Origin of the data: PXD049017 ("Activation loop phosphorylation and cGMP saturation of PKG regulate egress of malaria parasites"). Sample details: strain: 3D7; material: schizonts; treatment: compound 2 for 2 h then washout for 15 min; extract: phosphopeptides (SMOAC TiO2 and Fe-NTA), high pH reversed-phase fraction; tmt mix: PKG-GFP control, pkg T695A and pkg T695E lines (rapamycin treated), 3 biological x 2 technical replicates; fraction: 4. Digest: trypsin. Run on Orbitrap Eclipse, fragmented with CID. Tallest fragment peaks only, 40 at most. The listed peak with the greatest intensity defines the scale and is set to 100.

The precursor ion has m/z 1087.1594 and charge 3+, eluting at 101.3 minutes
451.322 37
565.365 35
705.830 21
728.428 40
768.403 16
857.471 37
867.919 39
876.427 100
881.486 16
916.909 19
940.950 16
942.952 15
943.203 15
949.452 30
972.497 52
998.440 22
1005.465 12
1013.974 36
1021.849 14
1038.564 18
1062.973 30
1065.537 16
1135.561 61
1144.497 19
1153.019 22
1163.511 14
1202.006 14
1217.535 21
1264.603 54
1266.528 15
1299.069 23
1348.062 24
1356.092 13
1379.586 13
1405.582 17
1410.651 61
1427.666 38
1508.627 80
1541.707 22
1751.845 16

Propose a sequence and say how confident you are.
(tmtpro)-HYYLS(ph)DSEEPLNYEYDEYNK(tmtpro) (90%); (tmtpro)-HYYLSDS(ph)EEPLNYEYDEYNK(tmtpro) (10%)

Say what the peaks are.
{"y1": 451.322, "y2": 565.365, "b9-H3PO4^2+": 705.830, "y3": 728.428, "b3": 768.403, "y4": 857.471, "b12-H3PO4^2+": 867.919, "y11^2+": 876.427, "b4": 881.486, "b12^2+": 916.909, "y12^2+": 940.950, "b13-H3PO4^2+": 949.452, "y5": 972.497, "b13^2+": 998.440, "y13^2+": 1005.465, "b14-H3PO4^2+": 1013.974, "b6-H3PO4": 1065.537, "y6": 1135.561, "b15^2+": 1144.497, "b16-H3PO4^2+": 1153.019, "b6": 1163.511, "b16^2+": 1202.006, "b17-H3PO4^2+": 1217.535, "y7": 1264.603, "b17^2+": 1266.528, "b18-H3PO4^2+": 1299.069, "b18^2+": 1348.062, "b19-H3PO4^2+": 1356.092, "b8": 1379.586, "b9-H3PO4": 1410.651, "y8": 1427.666, "b9": 1508.627, "y9": 1541.707, "y11": 1751.845}

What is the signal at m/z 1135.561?
m/z 1135.561, ion y6, the last 6 residues (YDEYNK), charge 1+.

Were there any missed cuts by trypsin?
No missed sites.

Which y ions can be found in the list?
y1, y2, y3, y4, y5, y6, y7, y8, y9, y11, y12 and y13.